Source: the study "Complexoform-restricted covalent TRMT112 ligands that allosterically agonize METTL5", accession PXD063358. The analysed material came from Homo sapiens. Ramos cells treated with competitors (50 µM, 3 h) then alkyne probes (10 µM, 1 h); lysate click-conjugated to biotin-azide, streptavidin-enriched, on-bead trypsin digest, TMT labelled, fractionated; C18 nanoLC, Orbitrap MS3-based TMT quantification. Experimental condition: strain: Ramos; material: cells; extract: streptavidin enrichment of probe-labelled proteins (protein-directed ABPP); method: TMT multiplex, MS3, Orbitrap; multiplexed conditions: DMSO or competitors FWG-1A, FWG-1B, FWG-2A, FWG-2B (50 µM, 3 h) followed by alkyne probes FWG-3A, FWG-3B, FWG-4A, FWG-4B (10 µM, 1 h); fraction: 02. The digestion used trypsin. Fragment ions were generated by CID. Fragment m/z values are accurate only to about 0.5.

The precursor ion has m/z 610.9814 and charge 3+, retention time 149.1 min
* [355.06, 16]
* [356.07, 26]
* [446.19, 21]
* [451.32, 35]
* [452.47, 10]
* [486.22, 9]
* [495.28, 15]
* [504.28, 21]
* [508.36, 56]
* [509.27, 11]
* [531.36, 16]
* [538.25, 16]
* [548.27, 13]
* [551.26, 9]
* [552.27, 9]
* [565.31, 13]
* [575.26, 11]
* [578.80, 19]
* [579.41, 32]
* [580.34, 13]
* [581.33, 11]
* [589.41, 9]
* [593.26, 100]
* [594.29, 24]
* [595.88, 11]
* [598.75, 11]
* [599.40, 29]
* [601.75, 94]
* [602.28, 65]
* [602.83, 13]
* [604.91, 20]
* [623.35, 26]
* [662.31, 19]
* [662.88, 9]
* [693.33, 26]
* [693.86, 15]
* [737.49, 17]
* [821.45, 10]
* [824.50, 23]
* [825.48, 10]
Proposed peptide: TGDDK[TMTpro]GESNDGK[TMTpro] (confidence 99%)
Theoretical neutral mass: 1829.9252 Da; Mass error: -1.6 ppm; Matched intensity: 28%; Bonds covered: 6 of 11; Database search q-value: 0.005; Source protein: Tyrosine-protein phosphatase non-receptor type 11 (PTPN11, Q06124); Neutral mass: 1829.922 Da
Annotated peaks: 451.32 -> y1, 452.47 -> y1 13C, 504.28 -> b7²⁺, 508.36 -> y2, 509.27 -> y2 13C, 604.91 -> b9²⁺, 623.35 -> y3, 662.31 -> b10²⁺, 737.49 -> y4, 821.45 -> b5, 824.50 -> y5, 825.48 -> y5 13C